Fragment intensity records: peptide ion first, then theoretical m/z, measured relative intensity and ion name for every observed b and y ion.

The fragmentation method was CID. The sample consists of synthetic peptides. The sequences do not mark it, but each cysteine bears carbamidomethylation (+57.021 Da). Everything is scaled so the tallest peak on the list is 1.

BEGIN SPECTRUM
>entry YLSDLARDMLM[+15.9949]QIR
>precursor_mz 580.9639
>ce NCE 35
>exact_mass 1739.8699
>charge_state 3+
Ion m/z	int	annotation
175.119	0.01	y1
208.634	0.01	y3++
277.155	0.15	b2
282.152	0.01	y4++
288.203	0.01	y2
338.694	0.01	y5++
364.187	0.02	b3
404.214	0.01	y6++
410.222	0.01	b7++
416.262	0.02	y3
467.735	0.01	b8++
479.214	0.02	b4
533.255	0.02	b9++
539.778	0.04	y8++
563.297	0.07	y4
575.297	0.26	y9++
589.797	0.01	b10++
592.298	0.01	b5
631.839	0.08	y10++
663.315	0.02	b11++
663.335	0.02	b6
676.381	0.02	y5
689.352	0.10	y11++
727.344	0.02	b12++
732.869	1.00	y12++
783.886	0.01	b13++
789.411	0.08	y13++
807.422	0.01	y6
819.436	0.03	b7
922.448	0.01	y7
934.463	0.01	b8
1065.503	0.01	b9
1178.587	0.01	b10
1325.623	0.01	b11
END SPECTRUM

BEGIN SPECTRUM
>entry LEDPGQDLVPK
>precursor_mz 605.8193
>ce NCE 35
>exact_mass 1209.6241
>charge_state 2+
Ion m/z	int	annotation
243.134	0.21	b2
244.166	0.38	y2
286.176	0.01	y5++
343.234	0.06	y3
358.161	0.41	b3
378.716	0.01	y7++
427.243	0.16	y8++
455.214	0.01	b4
456.318	0.05	y4
484.756	0.61	y9++
512.235	0.02	b5
571.345	0.08	y5
640.294	0.05	b6
699.404	0.02	y6
755.321	0.05	b7
756.425	0.05	y7
853.478	0.84	y8
868.405	0.07	b8
967.473	0.68	b9
968.505	1.00	y9
1064.526	0.02	b10
1097.547	0.01	y10
END SPECTRUM

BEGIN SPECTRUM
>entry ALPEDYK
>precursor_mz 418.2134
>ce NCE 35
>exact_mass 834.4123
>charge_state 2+
Ion m/z	int	annotation
147.113	0.03	y1
185.128	0.31	b2
277.626	0.01	y4++
282.181	0.01	b3
310.176	0.07	y2
326.153	1.00	y5++
425.203	0.01	y3
526.251	0.08	b5
554.246	0.15	y4
651.298	0.82	y5
689.314	0.01	b6
764.383	0.01	y6
END SPECTRUM